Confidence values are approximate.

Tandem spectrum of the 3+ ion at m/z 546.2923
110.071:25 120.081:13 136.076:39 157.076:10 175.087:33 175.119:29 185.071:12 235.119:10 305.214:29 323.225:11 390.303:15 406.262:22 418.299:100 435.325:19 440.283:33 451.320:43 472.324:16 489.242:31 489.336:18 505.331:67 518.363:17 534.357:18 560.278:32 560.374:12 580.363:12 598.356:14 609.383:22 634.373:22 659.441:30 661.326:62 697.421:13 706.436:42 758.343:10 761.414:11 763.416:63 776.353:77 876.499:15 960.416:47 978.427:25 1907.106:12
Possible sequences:
* [+304.2071]-LQIW[+15.9949]DTAGQER - medium, 65%
* [+304.2071]-LQLW[+15.9949]DTAGQER - very low, 25%
* something unlisted - very low, 10%
Leucine and isoleucine cannot be told apart here.
Precursor neutral mass: 1635.855 Da
Fragment assignments, assuming the first: 175.12: y1+; 489.24: y4+; 560.28: y5+; 661.33: y6+; 776.35: y7+; 978.43: y8+; 418.30: b1+; 659.44: b3+; 758.34: y7-H2O+; 960.42: y8-H2O+; 390.30: a1+; 518.36: a2+; 305.21: tag ion

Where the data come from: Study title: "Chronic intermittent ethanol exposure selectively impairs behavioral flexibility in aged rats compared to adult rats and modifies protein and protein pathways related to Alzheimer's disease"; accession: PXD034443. The sample was obtained from Rattus norvegicus. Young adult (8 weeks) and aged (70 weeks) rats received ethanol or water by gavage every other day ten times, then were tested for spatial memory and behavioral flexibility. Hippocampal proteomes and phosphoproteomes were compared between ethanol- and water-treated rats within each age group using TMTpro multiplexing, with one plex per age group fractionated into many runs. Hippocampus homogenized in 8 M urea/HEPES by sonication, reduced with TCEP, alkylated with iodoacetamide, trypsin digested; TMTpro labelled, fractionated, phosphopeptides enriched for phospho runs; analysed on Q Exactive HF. Experimental condition: material: hippocampus; time: aged (70 weeks old at start); tmt mix: ethanol gavage and water gavage rats; fraction: 4. The proteins had been digested by trypsin. Run on Q Exactive HF.